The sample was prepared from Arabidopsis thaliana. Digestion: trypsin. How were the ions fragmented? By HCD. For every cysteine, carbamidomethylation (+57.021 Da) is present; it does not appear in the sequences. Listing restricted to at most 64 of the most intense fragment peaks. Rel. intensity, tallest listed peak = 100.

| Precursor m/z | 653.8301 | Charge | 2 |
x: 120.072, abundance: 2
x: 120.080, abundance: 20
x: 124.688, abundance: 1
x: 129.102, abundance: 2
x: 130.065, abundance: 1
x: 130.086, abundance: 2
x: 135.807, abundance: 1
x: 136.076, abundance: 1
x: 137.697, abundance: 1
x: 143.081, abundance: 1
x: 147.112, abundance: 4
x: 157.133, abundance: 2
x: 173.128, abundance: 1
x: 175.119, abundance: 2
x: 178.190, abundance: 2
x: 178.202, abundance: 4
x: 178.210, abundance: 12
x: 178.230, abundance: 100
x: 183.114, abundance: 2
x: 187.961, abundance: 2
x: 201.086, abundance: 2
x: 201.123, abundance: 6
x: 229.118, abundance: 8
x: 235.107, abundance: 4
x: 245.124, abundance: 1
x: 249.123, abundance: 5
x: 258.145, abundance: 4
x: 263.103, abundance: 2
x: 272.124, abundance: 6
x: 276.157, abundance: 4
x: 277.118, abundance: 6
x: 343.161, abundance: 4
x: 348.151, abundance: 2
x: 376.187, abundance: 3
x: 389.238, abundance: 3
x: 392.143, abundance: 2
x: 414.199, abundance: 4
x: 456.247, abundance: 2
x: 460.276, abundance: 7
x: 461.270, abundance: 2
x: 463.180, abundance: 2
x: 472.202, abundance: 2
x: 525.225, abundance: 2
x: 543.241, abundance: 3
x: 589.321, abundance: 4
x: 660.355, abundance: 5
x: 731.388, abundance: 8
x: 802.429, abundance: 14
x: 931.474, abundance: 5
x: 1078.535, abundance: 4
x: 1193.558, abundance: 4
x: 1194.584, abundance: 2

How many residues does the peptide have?
Its length is 12 residues.

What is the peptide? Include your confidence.
LDFEAAAEAIEK
Conf.: 99%

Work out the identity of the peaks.
mz,ion
120.080,imm F
802.429,y8
229.118,b2
731.388,y7
460.276,y4
201.123,a2
272.124,internal EAA
660.355,y6
931.474,y9
276.157,y2
343.161,internal EAAA
1193.558,y11
258.145,y2-H2O
147.112,y1
1078.535,y10
589.321,y5
389.238,y3
376.187,b3
129.102,y1-H2O
463.180,internal DFEA
392.143,internal DFE
130.086,y1-NH3

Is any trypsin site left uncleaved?
None present.